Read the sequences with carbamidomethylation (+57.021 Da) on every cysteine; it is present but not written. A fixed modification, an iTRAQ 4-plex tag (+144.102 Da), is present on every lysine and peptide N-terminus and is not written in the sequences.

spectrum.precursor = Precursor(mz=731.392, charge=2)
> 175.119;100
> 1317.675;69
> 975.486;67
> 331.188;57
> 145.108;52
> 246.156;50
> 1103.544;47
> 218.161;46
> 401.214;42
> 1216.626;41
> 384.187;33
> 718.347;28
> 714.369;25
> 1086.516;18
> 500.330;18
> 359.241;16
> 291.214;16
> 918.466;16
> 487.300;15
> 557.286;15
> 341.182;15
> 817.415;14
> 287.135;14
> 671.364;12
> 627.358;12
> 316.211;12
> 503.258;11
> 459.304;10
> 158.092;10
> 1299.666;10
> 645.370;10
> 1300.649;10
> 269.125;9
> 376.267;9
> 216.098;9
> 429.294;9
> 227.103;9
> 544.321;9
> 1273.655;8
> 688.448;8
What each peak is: 175.119 -> y1, 503.258 -> y4, 718.347 -> y6, 817.415 -> y7, 918.466 -> y8, 975.486 -> y9, 1103.544 -> y10, 1216.626 -> y11, 246.156 -> b1, 359.241 -> b2, 487.300 -> b3, 544.321 -> b4, 645.370 -> b5, 158.092 -> y1-17, 287.135 -> y2-17, 1086.516 -> y10-17, 627.358 -> b5-18, 218.161 -> a1, 459.304 -> a3, 216.098 -> int(SQ), 145.108 -> intact tag
Ranked matches:
1. TLQGTVSQAQER (99%)
Mods: only the fixed ones; Calculated mass: 1460.7705 Da; Share of listed intensity explained: 61%; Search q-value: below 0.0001; Protein's organism: Mus musculus; Observed mass: 1460.769 Da; Stretches of unproven order: S7-Q8, A9-E11

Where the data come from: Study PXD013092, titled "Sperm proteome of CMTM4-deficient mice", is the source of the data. Taxon: Mus musculus. Sample details: material: sperm; itraq mix: Cmtm4 knockout and wild type. For digestion, trypsin was used. For these measurements the instrument was Q Exactive.